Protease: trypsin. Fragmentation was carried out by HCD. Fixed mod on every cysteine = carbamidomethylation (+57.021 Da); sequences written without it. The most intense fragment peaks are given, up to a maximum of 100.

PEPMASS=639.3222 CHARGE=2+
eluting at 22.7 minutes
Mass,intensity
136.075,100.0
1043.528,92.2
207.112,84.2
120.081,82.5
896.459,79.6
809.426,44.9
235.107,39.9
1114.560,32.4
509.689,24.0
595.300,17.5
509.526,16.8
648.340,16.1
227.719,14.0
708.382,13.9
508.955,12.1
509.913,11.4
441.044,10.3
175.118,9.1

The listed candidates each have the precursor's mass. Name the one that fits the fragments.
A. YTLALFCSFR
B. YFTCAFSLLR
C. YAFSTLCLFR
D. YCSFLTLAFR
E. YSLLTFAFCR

Candidate C.

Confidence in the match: high
Annotated peaks: {"120.081": "imm. F", "136.075": "imm. Y", "175.118": "y1", "207.112": "a2", "235.107": "b2", "595.300": "y4", "708.382": "y5", "809.426": "y6", "896.459": "y7", "1043.528": "y8", "1114.560": "y9"}